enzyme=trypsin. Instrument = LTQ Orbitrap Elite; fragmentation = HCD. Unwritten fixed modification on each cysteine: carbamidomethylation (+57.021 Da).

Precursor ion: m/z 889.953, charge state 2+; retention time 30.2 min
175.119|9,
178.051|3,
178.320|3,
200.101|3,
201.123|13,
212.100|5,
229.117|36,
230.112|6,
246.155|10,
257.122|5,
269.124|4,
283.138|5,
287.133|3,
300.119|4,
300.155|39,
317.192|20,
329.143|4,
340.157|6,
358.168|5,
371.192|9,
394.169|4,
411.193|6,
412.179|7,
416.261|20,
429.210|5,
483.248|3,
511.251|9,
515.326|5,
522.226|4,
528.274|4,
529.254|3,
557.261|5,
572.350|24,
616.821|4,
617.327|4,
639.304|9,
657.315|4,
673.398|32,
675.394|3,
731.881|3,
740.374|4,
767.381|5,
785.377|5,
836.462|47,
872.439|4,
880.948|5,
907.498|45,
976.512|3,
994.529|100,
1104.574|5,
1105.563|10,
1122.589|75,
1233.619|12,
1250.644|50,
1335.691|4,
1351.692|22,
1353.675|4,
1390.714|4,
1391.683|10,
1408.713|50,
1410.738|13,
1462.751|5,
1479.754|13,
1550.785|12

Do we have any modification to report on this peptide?
The answer is no.

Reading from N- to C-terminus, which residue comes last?
R (arginine).

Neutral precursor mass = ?
In daltons, 1777.891, from (m/z − 1.00728) × 2.

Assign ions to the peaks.
175.119 (y1), 246.155 (y2), 317.192 (y3), 416.261 (y4), 515.326 (y5), 572.350 (y6), 673.398 (y7), 836.462 (y8), 907.498 (y9), 994.529 (y10), 1122.589 (y11), 1250.644 (y12), 1351.692 (y13), 1408.713 (y14), 1479.754 (y15), 740.374 (y15²⁺), 1550.785 (y16), 229.117 (b2), 300.155 (b3), 371.192 (b4), 657.315 (b7), 785.377 (b8), 976.512 (y10-H2O), 1104.574 (y11-H2O), 1105.563 (y11-NH3), 1233.619 (y12-NH3), 616.821 (y12-H2O²⁺), 1390.714 (y14-H2O), 1391.683 (y14-NH3), 511.251 (b6-H2O), 639.304 (b7-H2O), 201.123 (a2), 880.948 (precursor-H2O²⁺), 200.101 (int AAG), 230.112 (int TQ), 257.122 (int QQ), 269.124 (int GTQ-H2O), 287.133 (int GTQ), 329.143 (int EAAG), 358.168 (int TQQ), 617.327 (y12-H2O²⁺ iso1)

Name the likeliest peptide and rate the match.
VEAAGTQQSAYTGVVAAR
Confidence: 99%